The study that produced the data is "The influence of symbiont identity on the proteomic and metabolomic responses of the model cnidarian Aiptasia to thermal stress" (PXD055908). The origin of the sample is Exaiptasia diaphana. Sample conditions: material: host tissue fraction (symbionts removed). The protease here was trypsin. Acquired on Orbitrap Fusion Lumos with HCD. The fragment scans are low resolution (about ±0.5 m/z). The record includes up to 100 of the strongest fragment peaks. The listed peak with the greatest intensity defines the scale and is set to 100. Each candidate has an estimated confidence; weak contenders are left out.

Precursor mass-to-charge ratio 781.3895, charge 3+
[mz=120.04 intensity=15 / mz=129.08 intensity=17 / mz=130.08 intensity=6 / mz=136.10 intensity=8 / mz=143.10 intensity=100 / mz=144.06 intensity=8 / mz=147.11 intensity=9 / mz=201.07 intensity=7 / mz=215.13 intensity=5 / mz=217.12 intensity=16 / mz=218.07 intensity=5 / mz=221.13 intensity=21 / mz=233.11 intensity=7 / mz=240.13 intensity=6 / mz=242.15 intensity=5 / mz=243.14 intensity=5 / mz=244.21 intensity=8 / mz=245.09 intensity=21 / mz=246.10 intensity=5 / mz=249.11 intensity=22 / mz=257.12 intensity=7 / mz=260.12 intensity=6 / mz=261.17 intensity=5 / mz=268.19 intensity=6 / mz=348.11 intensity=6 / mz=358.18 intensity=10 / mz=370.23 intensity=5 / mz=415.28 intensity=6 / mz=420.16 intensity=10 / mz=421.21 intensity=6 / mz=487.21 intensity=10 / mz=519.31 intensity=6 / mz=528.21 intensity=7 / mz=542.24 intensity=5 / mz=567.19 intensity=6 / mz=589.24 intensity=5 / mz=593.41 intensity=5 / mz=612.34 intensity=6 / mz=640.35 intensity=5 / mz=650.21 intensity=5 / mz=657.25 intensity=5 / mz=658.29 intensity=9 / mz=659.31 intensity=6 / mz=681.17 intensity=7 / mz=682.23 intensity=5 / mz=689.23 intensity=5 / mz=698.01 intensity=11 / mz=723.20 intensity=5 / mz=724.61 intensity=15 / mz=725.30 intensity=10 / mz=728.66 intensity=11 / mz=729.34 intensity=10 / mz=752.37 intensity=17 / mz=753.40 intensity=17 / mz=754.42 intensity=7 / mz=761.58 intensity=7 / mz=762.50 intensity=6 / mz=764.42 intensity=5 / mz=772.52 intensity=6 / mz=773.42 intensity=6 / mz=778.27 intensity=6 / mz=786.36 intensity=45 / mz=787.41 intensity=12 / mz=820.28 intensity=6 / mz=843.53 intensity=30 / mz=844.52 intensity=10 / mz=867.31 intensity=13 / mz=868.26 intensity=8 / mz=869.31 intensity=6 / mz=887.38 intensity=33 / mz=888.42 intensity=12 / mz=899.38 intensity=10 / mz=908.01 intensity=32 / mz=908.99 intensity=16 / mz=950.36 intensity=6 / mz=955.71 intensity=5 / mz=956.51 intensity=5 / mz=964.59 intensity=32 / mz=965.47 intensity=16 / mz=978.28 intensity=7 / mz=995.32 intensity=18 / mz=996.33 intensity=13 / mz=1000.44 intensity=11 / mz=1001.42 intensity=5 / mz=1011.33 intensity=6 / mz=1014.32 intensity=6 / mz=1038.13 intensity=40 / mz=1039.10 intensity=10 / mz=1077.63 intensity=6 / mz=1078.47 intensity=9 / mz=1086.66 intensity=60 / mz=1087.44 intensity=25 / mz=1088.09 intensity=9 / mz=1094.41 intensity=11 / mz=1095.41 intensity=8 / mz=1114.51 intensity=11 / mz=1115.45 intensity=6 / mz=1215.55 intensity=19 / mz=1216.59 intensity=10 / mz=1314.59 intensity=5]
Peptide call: [Carbamidomethyl]-LPFIEYQGDKVQDANFC[Carbamidomethyl]IK (moderate)
Neutral mass: 2341.147 Da
Fragment ions: 120.04 immonium F; 129.08 y1-18; 136.10 immonium Y; 143.10 a1; 147.11 y1; 240.13 a2; 242.15 y2-18; 260.12 y2; 268.19 b2; 415.28 b3; 420.16 y3; 528.21 b4; 567.19 y4; 657.25 b5; 681.17 y5; 698.01 y12(2+); 729.34 b12-18(2+); 752.37 y6; 820.28 b6; 843.53 y14(2+); 867.31 y7; 868.26 y7 isotope; 908.01 y15(2+); 964.59 y16(2+); 995.32 y8; 996.33 y8 isotope; 1038.13 y17(2+); 1086.66 y18(2+); 1094.41 y9; 1095.41 y9 isotope